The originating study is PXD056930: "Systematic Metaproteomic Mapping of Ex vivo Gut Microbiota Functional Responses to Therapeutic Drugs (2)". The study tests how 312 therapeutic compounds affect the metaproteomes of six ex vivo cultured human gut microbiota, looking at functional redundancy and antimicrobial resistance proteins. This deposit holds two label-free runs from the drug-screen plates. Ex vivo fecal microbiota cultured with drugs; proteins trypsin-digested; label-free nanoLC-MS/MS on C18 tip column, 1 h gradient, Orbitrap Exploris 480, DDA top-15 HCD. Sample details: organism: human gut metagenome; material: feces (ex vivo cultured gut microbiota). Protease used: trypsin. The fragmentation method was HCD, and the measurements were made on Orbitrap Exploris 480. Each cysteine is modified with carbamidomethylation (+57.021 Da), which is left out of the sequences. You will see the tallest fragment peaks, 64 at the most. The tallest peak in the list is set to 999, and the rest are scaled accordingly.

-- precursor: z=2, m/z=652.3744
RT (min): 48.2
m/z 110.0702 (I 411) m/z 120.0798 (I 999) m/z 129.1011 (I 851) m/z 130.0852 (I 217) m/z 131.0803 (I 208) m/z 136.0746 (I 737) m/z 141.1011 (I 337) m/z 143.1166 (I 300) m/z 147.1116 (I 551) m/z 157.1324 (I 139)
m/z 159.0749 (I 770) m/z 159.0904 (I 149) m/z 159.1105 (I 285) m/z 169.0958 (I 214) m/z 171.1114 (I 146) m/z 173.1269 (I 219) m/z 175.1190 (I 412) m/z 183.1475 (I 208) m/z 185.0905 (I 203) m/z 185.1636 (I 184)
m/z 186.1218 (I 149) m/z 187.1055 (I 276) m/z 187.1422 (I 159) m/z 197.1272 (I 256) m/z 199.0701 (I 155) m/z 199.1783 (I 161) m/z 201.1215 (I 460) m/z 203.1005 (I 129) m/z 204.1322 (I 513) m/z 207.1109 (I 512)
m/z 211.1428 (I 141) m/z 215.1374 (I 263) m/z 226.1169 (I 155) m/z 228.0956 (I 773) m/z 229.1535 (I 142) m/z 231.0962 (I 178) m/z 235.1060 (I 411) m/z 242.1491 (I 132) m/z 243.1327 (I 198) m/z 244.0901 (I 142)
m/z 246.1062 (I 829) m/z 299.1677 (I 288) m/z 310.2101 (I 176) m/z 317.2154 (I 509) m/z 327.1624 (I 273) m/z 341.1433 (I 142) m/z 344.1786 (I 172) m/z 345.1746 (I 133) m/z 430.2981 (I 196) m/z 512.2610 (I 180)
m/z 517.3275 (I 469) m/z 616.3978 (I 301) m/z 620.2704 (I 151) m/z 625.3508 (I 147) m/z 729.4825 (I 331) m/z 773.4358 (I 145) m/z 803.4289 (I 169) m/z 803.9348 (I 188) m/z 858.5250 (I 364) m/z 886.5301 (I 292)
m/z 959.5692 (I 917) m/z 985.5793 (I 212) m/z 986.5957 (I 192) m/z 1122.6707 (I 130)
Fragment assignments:
m/z 147.1116: y1
m/z 204.1322: y2
m/z 317.2154: y3
m/z 430.2981: y4
m/z 517.3275: y5
m/z 616.3978: y6
m/z 729.4825: y7
m/z 858.5250: y8
m/z 959.5692: y9
m/z 159.0749: b2
m/z 246.1062: b3
m/z 345.1746: b4
m/z 129.1011: y1-H2O
m/z 130.0852: y1-NH3
m/z 186.1218: y2-H2O
m/z 187.1055: y2-NH3
m/z 228.0956: b3-H2O
m/z 327.1624: b4-H2O
m/z 131.0803: a2
m/z 344.1786: int. TEL
Peptide: TGSVTELVSILGK, 0.99
Precursor mass error: -4.0 ppm | Matched intensity: 45% | Precursor neutral mass: 1302.734 Da | Order taken from the database: T1-G2